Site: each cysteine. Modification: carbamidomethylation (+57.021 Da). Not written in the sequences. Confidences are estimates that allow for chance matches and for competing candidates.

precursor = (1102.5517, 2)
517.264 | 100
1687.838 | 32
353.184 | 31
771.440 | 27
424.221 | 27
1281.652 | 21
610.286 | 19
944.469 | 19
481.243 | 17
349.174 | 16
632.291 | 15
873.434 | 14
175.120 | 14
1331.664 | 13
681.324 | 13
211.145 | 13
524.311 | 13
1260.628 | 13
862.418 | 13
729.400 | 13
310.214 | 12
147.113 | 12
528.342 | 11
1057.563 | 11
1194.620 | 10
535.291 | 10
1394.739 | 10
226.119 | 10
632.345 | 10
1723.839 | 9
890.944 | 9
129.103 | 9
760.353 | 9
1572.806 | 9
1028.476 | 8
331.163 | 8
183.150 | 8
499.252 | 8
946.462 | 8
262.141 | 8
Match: (pyro)-QQLAGEAEISHLALQDPASDK
Probability: 0.99
Modifications: cyclisation to pyroglutamate on the N-terminus | Formula: C94H150N26O35 | Calculated mass: 2203.0757 Da | Mass error: +6.0 ppm | Share of listed intensity explained: 72% | Cleavages seen: 17 of 20 | Source protein: Transforming acidic coiled-coil-containing protein 2 (TACC2, O95359) | Protein positions: 1476-1496 | Residues the ladder does not order: Q1-L3, P17-A18
Fragment matches:
- 129.103: y1-H2O
- 147.113: y1
- 262.141: y2
- 331.163: y3-H2O
- 349.174: y3
- 353.184: b3
- 424.221: b4
- 481.243: b5
- 499.252: y5-H2O
- 517.264: y5
- 610.286: b6
- 632.291: y6
- 681.324: b7
- 760.353: y7
- 873.434: y8
- 890.944: y17²⁺
- 944.469: y9
- 1057.563: y10
- 1194.620: y11
- 1260.628: b12
- 1281.652: y12
- 1331.664: b13
- 1394.739: y13
- 1572.806: b15
- 1687.838: b16

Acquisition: The specimen is from Homo sapiens. Recorded for this sample: material: saliva; clinical group: healthy; fraction: 4. Proteolysis: trypsin. Tandem mass spectra were obtained by HCD.